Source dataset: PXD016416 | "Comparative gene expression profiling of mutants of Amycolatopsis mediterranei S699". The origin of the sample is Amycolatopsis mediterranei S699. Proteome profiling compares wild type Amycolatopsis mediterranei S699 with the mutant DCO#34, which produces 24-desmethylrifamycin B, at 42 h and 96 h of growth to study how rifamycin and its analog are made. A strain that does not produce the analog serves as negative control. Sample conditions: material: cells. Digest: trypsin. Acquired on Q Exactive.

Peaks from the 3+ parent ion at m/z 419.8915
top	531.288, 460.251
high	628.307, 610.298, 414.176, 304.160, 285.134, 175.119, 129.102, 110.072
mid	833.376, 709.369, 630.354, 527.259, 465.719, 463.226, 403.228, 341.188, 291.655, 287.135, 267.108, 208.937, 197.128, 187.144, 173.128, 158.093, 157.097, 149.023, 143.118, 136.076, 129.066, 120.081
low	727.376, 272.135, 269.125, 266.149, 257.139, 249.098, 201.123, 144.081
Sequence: FHELTVAGVER
Estimated confidence: 0.99
Runners-up: none in contention
Modified residues: none | Formula: C56H88N16O17 | Calculated mass: 1256.6513 Da | Error: +1.1 ppm | Intensity explained: 85% | Bond coverage: 9 of 10 | Protein match: Phenylacetic acid degradation oxidoreductase (RAM_07965, A0A9R0NSX7)
Fragment annotation: 110.072 immonium H, 120.081 immonium F, 129.066 int AG, 129.102 int GV-CO, 157.097 int GV, 158.093 y1-NH3, 173.128 int TV-CO, 175.119 y1, 201.123 int TV, 249.098 int HE-H2O, 257.139 a2, 266.149 y5++, 267.108 int HE, 285.134 b2, 287.135 y2-NH3, 304.160 y2, 403.228 y3, 414.176 b3, 460.251 y4, 527.259 b4, 531.288 y5, 610.298 b5-H2O, 628.307 b5, 630.354 y6, 709.369 b6-H2O, 727.376 b6